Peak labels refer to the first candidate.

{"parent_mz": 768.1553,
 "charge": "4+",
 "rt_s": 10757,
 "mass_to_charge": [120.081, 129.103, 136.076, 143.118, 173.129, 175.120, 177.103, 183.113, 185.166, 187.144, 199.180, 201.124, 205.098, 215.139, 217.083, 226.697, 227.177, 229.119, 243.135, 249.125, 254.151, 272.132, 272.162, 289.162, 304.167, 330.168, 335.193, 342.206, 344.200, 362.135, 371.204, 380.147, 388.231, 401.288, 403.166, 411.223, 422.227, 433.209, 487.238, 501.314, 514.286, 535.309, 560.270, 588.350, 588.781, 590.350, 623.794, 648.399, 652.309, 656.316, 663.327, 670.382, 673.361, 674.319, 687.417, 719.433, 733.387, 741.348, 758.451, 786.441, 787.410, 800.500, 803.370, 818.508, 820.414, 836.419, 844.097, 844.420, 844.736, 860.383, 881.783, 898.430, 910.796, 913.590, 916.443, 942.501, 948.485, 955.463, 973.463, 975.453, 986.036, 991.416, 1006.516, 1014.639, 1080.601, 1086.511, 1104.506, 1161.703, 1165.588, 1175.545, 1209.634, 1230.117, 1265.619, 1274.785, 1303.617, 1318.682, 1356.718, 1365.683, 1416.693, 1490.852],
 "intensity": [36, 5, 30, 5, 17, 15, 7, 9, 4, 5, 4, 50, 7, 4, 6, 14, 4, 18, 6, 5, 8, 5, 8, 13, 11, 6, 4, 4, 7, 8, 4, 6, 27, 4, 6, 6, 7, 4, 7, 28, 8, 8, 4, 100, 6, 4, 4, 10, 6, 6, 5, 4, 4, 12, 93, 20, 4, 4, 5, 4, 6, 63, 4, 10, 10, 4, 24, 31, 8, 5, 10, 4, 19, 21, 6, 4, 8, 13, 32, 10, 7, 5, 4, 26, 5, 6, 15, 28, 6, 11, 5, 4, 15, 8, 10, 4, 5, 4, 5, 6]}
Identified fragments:
y1 +R: 175.12
y2 +N: 289.16
y3 +V: 388.23
y4 +L: 501.31
y5 +S: 588.35
y6 +V: 687.42
y7 +L: 800.50
y8 +L: 913.59
y9 +T: 1014.64
y10 +F: 1161.70
y11 +L: 1274.79
y13 +SE: 1490.85
b2 +LS: 201.12
b3 +A: 272.16
b5 +LE: 514.29
b6 +C(+57.02): 674.32
b7 +L: 787.41
b8 +E: 916.44
b9 +G: 973.46
b10 +M: 1104.51
b11 +A: 1175.55
b13 +AG: 1303.62
b14 +L: 1416.69
y2-17: 272.13
y3-17: 371.20
y6-17: 670.38
b2-18: 183.11
b3-18: 254.15
b6-18: 656.32
b8-18: 898.43
b9-18: 955.46
b10-18: 1086.51
a2: 173.13
internal TL-28: 187.14
internal LL-28: 199.18
internal TL: 215.14
internal SE: 217.08
internal LL: 227.18
internal LE: 243.14
internal FT: 249.13
internal SEL: 330.17
internal YSE-18: 362.14
internal YSE: 380.15
internal LEC(+57.02): 403.17
imm(F): 120.08
imm(Y): 136.08
Top hit: LSALEC(+57.02)LEGMAAGLYSELFTLLVSLVNR (prob. 99%)
Modified residues: carbamidomethylation on C6; Elemental formula: C137H225N33O42S2; Monoisotopic mass: 3068.5926 Da; Mass error: -0.2 ppm; Matched intensity: 66%; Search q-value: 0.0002; Taxon: Homo sapiens; Measured neutral mass: 3068.592 Da; Stretches of unproven order: L1-S2, L4-E5, A12-G13, S16-E17
Probable co-eluting peptide: GFVVEVNTTFEDFVAIISSTK (3+, m/z 768.40): b2 205.10, b3 304.17, y3 335.19, y4 422.23, y5 535.31, y7 719.43, y10 1080.60, y11 1209.63

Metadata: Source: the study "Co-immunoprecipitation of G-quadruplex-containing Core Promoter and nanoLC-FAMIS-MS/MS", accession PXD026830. This one is from Homo sapiens. Conditions of this sample: strain: HEK293T; material: nuclear extract; extract: pull-down with biotinylated G4-containing core promoter DNA; treatment: TMPyP4; dose: 20 µM. Protein digestion was performed with trypsin. Instrument: Orbitrap Exploris 480; fragmentation: HCD.